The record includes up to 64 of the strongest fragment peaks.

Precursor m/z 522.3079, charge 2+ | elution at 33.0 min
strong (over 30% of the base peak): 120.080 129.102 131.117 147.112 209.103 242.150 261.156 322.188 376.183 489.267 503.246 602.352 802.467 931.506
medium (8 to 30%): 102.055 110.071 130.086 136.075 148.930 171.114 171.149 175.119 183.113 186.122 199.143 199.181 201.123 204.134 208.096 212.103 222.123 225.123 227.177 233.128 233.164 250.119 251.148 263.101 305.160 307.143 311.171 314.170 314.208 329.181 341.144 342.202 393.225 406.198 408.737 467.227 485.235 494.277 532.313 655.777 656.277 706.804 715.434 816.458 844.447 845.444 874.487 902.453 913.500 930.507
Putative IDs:
#1 LQSILLDNK 99%
Modified residues: none
Chemical formula: C46H82N12O15
Theoretical neutral mass: 1042.6023 Da
Matched intensity: 43%
Bond coverage: 7 of 8
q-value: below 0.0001
Peaks accounted for: 147.112 y1, 261.156 y2, 376.183 y3, 489.267 y4, 602.352 y5, 715.434 y6, 802.467 y7, 242.150 b2, 329.181 b3, 129.102 y1-H2O, 130.086 y1-NH3, 393.225 y7-NH3++, 913.500 y8-NH3, 225.123 b2-NH3, 311.171 b3-H2O, 314.208 internal SIL, 342.202 internal LLD

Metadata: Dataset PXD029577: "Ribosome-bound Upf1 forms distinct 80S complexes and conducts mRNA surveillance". Biological source: Saccharomyces cerevisiae. Recorded for this sample: method: Orbitrap Fusion Lumos, C-terminal FLAG tag dataset. Cleaved with trypsin.